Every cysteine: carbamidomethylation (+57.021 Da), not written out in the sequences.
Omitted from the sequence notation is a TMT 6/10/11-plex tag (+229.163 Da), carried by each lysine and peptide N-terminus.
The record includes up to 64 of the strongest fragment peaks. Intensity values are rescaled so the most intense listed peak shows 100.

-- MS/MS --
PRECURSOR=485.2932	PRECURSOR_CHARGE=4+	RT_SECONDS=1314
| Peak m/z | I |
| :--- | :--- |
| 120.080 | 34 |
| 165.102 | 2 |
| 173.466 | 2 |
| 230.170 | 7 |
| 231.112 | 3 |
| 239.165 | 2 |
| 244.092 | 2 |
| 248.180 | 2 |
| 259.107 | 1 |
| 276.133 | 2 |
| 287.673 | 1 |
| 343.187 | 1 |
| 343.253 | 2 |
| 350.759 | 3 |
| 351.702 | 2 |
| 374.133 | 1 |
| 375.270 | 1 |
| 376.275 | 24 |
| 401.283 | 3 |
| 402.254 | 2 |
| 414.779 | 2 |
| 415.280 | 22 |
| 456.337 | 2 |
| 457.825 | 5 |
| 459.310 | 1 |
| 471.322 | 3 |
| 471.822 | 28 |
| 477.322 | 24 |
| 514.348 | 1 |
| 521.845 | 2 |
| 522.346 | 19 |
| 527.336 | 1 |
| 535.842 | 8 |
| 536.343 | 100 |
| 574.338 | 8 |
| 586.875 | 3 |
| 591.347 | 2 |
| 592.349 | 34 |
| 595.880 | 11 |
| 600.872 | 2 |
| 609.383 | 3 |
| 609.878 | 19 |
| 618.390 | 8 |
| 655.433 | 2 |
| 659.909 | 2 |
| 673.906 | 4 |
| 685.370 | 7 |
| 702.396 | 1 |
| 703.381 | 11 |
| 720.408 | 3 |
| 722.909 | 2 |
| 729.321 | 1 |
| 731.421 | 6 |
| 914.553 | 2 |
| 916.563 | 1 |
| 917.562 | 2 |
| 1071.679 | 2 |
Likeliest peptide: IKELEFQDTK
ID confidence: confident
Modified residues: only the fixed ones
Elemental formula: C80[13C]12H151N16[15N]3O25
Monoisotopic mass: 1937.1442 Da
Intensity explained: 77%
Backbone bonds with an ion: 9 of 9
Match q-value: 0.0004
Protein match: Uncharacterized protein (CTHT_0025970, G0S697)
Residues: 93-102
Neutral mass: 1937.144 Da
Order not fixed by the main ion series: none
Peak labels:
* 120.080 = immonium F
* 230.170 = whole tag
* 239.165 = y(2)^2
* 244.092 = internal-QD
* 276.133 = internal-FQ
* 287.673 = y(3)-H2O^2
* 343.253 = b(1)
* 350.759 = b(2)^2
* 351.702 = y(4)-H2O^2
* 376.275 = y(1)
* 415.280 = b(3)^2
* 459.310 = y(2)-H2O
* 471.822 = b(4)^2
* 477.322 = y(2)
* 527.336 = b(5)-H2O^2
* 536.343 = b(5)^2
* 574.338 = y(3)-H2O
* 592.349 = y(3)
* 600.872 = b(6)-H2O^2
* 609.878 = b(6)^2
* 673.906 = b(7)^2
* 702.396 = y(4)-H2O
* 703.381 = y(4)-NH3
* 720.408 = y(4)
* 722.909 = b(8)-NH3^2
* 731.421 = b(8)^2
* 1071.679 = b(5)

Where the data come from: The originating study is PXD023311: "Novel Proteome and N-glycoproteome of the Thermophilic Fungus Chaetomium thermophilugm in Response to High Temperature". The sample under study is from Thermochaetoides thermophila. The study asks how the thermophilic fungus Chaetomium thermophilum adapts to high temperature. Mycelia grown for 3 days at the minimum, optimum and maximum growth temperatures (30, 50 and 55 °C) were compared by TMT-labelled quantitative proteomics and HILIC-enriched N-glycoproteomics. Cleaved with trypsin. MS instrument: Q Exactive Plus | fragmentation: HCD.